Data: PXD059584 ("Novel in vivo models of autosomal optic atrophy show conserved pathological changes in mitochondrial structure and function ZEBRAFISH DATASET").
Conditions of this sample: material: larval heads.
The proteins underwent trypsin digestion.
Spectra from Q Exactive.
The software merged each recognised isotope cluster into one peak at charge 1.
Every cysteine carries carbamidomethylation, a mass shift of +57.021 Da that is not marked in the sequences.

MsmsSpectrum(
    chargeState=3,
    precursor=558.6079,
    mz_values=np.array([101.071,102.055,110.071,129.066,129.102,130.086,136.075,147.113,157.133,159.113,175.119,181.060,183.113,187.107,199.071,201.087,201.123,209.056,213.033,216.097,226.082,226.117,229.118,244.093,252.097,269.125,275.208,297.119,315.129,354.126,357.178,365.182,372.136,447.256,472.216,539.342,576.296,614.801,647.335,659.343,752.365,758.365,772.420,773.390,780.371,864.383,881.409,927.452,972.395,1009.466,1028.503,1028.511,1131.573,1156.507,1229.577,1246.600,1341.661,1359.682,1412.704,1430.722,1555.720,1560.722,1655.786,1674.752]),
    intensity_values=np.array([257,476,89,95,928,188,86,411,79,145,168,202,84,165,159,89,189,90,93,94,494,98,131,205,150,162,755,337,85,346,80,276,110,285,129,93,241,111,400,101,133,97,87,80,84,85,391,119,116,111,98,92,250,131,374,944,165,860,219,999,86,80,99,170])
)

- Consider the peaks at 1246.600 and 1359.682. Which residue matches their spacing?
  Delta = 113.082; match: leucine or isoleucine (L/I) (residue mass 113.084).

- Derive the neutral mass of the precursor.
  Taking the proton mass 1.00728 off the m/z and then multiplying by 3 gives 1672.802 Da.

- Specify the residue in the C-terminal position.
  Lysine, i.e. K.

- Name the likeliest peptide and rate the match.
  - ENALDRAEQAEGDKK [very strong, 99%]

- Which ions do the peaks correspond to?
  imm Q at 101.071, a1 at 102.055, y1-H2O at 129.102, y1-NH3 at 130.086, y1 at 147.113, y3-NH3²⁺ at 187.107, int AE at 201.087, int LD-CO at 201.123, a2 at 216.097, b2-H2O at 226.082, int LD at 229.118, b2 at 244.093, y2 at 275.208, b3-H2O at 297.119, b3 at 315.129, y4 at 447.256, int DRAE at 472.216, y5 at 576.296, y11-H2O²⁺ at 614.801, y6 at 647.335, b7-H2O at 752.365, y7-NH3 at 758.365, b8-H2O at 881.409, b9-H2O at 1009.466, y10 at 1131.573, y11-NH3 at 1229.577, y11 at 1246.600, y12-H2O at 1341.661, y12 at 1359.682, y13-H2O at 1412.704, y13 at 1430.722

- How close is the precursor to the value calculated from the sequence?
  By calculation the m/z is 558.6078, which means an error of +0.1 ppm.

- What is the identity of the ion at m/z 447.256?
  The signal at m/z 447.256 corresponds to y4, namely the last 4 residues (GDKK), charge 1+.